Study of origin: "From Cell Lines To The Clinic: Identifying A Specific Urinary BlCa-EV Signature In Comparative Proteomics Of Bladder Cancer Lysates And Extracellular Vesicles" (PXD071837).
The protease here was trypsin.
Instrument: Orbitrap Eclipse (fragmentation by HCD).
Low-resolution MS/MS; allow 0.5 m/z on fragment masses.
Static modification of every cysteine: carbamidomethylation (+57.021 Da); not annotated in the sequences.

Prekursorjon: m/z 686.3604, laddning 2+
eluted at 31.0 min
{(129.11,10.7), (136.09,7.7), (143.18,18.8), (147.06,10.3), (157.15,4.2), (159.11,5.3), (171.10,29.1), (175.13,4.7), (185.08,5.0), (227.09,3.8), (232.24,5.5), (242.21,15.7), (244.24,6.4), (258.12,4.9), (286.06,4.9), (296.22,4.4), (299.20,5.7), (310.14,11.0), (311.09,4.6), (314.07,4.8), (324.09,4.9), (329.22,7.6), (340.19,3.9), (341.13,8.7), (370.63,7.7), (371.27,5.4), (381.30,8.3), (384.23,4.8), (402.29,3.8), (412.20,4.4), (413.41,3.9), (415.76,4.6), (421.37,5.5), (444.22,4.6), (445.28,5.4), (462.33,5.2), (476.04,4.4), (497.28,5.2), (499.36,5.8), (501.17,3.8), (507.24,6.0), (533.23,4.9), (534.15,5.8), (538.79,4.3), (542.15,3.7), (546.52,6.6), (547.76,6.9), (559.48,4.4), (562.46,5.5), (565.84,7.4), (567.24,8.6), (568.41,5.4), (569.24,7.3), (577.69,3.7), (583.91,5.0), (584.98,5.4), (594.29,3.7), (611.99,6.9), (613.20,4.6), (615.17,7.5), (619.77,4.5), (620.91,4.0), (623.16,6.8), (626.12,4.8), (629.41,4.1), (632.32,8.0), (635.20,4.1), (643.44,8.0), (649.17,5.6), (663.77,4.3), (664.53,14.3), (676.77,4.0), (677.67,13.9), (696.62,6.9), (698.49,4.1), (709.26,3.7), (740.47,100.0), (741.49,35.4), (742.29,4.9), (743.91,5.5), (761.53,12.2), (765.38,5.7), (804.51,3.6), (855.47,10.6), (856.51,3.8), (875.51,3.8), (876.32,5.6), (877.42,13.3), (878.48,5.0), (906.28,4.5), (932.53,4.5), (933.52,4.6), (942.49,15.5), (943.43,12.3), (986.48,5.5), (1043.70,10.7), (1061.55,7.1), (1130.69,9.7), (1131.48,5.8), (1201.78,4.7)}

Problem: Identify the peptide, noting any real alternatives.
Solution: GIASTSDPPTANIK (secure, 99%)

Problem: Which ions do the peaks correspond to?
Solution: {"y1-H2O+": 129.11, "a2+": 143.18, "y1+": 147.06, "b2+": 171.10, "b3+": 242.21, "b4+": 329.22, "a5+": 402.29, "b5-H2O+": 412.20, "y4+": 445.28, "b6-H2O+": 499.36, "b7+": 632.32, "y6+": 643.44, "parent-H2O++": 677.67, "y7+": 740.47, "y7+ M+1": 741.49, "y8+": 855.47, "y8+ M+1": 856.51, "y9+": 942.49, "y10+": 1043.70, "y11+": 1130.69}

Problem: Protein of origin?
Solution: Nucleoprotein TPR (TPR, P12270), residues 1657 to 1670.